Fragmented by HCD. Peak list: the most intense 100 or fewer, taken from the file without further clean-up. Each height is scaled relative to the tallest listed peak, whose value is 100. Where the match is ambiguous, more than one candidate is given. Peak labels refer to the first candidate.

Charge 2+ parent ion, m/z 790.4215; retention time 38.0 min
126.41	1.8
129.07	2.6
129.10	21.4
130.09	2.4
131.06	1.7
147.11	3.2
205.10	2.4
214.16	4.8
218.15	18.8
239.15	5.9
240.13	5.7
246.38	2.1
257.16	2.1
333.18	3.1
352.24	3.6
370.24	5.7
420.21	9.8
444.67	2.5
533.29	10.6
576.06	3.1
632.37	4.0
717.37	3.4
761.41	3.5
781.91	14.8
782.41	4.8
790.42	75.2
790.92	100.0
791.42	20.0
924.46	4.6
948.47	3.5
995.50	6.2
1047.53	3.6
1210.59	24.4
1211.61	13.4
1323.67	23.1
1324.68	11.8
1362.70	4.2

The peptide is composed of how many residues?
It has 14 residues.

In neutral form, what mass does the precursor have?
From (m/z − 1.00728) × 2 we get 1578.828 Da.

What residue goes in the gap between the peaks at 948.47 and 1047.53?
Here the gap is 99.06, a match for valine (V) with its residue mass of 99.07.

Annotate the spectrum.
147.11 -> y1 | 218.15 -> y2 | 333.18 -> y3 | 420.21 -> y4 | 533.29 -> y5 | 632.37 -> y6 | 761.41 -> y7 | 924.46 -> y8 | 995.50 -> y9 | 1210.59 -> y11 | 1323.67 -> y12 | 257.16 -> b2 | 370.24 -> b3 | 948.47 -> b8 | 1047.53 -> b9 | 1362.70 -> b12 | 717.37 -> b13++ | 129.10 -> y1-H2O | 130.09 -> y1-NH3 | 239.15 -> b2-H2O | 240.13 -> b2-NH3 | 352.24 -> b3-H2O | 781.91 -> precursor-NH3++ | 790.42 -> precursor++ | 782.41 -> precursor-NH3++ 13C | 790.92 -> precursor++ 13C | 791.42 -> precursor++ 13C2 | 1324.68 -> y12 13C

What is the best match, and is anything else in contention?
  KQISQAYEVLSDAK, probability 99%

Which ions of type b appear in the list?
b2, b3, b8, b9, b12 and b13.

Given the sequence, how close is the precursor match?
The calculated m/z equals 790.4199; accordingly, the error equals +2.0 ppm.

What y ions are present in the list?
y1, y2, y3, y4, y5, y6, y7, y8, y9, y11 and y12.